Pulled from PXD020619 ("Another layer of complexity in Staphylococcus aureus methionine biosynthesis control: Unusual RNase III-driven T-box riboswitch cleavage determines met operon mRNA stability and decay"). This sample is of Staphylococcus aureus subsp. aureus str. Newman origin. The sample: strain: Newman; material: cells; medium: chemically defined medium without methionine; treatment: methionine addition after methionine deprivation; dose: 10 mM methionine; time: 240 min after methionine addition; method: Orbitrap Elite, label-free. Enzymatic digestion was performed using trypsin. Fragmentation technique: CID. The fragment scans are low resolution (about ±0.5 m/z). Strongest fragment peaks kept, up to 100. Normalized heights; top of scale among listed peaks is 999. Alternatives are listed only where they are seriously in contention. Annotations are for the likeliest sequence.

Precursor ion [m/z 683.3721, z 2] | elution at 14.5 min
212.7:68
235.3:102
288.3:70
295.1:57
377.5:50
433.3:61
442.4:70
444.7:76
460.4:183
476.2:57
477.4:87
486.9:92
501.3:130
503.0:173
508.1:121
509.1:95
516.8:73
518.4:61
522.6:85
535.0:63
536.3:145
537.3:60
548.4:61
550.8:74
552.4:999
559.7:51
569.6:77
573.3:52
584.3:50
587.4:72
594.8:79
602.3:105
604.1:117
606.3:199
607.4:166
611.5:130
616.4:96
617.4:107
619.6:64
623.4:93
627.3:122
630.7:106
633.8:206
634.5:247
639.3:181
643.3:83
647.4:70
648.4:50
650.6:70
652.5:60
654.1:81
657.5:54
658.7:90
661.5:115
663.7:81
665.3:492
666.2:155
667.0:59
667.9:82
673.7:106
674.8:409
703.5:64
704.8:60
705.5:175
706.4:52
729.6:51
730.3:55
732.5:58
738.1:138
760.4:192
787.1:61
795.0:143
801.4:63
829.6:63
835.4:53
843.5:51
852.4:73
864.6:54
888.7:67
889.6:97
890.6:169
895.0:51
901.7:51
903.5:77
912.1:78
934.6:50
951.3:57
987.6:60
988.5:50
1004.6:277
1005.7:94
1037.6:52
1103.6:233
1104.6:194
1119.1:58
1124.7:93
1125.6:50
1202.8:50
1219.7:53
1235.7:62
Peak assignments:
y4 477.4
y5 606.3
y6 705.5
y7 890.6
y8 1004.6
y8(2+) 503.0
y9 1103.6
y9(2+) 552.4
y10(2+) 633.8
b4 476.2
b5 661.5
b6 760.4
b7 889.6
b10 1219.7
y4-NH3 460.4
y8-NH3 987.6
b5-H2O 643.3
a2 235.3
a6 732.5
parent-H2O(2+) 674.8
y6+i 706.4
y8+i 1005.7
y9+i 1104.6
ID: VYVNK(cam)VEQTTK - 90%
Precursor error: -0.2 ppm
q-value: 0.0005
Protein: Transcription termination/antitermination protein NusA (nusA, A0A0H3K8E2)
Position in protein: 181-191
Protein's organism: Staphylococcus aureus
Observed mass: 1364.730 Da